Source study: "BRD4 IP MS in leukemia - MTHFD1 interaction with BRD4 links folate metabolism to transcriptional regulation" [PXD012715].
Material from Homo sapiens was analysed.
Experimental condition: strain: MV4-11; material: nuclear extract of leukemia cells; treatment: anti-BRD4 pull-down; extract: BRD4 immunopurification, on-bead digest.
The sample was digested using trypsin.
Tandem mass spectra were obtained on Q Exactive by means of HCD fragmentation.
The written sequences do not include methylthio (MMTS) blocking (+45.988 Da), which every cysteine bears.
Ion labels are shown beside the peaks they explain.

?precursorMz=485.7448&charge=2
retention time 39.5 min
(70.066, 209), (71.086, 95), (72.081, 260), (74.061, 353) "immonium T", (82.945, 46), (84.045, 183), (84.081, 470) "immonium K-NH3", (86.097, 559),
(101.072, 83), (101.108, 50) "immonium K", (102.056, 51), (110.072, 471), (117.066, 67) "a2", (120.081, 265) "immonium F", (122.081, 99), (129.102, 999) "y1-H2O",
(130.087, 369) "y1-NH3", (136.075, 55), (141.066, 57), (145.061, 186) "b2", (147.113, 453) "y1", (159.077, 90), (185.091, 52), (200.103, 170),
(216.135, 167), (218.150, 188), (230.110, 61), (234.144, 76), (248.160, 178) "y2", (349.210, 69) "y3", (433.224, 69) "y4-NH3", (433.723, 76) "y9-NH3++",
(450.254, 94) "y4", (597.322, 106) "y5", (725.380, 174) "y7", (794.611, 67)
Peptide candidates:
1) SGTGAFTTTK | 99%
Calculated monoisotopic mass: 969.4767 Da
Precursor mass error: -1.7 ppm
Intensity explained: 57%
Source protein: Cytospin-B (SPECC1, Q5M775)
Position in protein: 92-101
Protein's organism: Homo sapiens
Precursor neutral mass: 969.475 Da
Stretches of unproven order: S1-G2, G4-A5